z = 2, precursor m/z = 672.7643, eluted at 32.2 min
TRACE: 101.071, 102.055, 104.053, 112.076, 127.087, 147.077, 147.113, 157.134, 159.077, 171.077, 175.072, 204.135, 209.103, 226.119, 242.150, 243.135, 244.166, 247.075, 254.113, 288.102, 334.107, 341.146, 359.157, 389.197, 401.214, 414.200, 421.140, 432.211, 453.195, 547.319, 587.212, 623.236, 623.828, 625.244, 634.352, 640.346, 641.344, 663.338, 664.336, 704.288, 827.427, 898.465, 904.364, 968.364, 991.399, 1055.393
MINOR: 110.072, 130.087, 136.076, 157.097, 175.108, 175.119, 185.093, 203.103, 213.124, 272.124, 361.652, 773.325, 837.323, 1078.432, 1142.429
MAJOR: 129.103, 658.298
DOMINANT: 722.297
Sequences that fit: {"TTSSMDPGDM[+15.9949]MR": "50%", "TTSSMDPGDMM[+15.9949]R": "50%"}
The site of the modification is ambiguous.
Protein match: MAP/microtubule affinity-regulating kinase 3 (MARK3, P27448); Precursor neutral mass: 1343.514 Da
Ions assigned under the best match: [(722.297, "y6"), (658.298, "y6-CH4SO"), (175.108, "a2"), (203.103, "b2"), (185.093, "b2-H2O"), (837.323, "y7"), (1142.429, "y10"), (175.119, "y1"), (1078.432, "y10-CH4SO"), (272.124, "b3-H2O"), (773.325, "y7-CH4SO"), (361.652, "y6²⁺"), (359.157, "b4-H2O"), (421.140, "internal-SSMD"), (968.364, "y8"), (453.195, "y3"), (104.053, "immonium M"), (1055.393, "y9"), (175.072, "internal-SS"), (991.399, "y9-CH4SO"), (904.364, "y8-CH4SO"), (625.244, "y5"), (389.197, "y3-CH4SO"), (334.107, "internal-SMD"), (247.075, "internal-MD"), (147.077, "internal-SS-CO"), (623.236, "b6"), (704.288, "y6-H2O")]

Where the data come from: The analysed material came from Homo sapiens. Triton X-100/TBS protein extraction, ProteoMiner low-abundance protein enrichment, tryptic digestion, peptide fractionation; LC-MS/MS on Q Exactive HF with PRM verification. Conditions of this sample: material: bladder tissue; method: LC-MS/MS, Q Exactive HF. The digest was prepared with trypsin. Tandem mass spectra were obtained by HCD.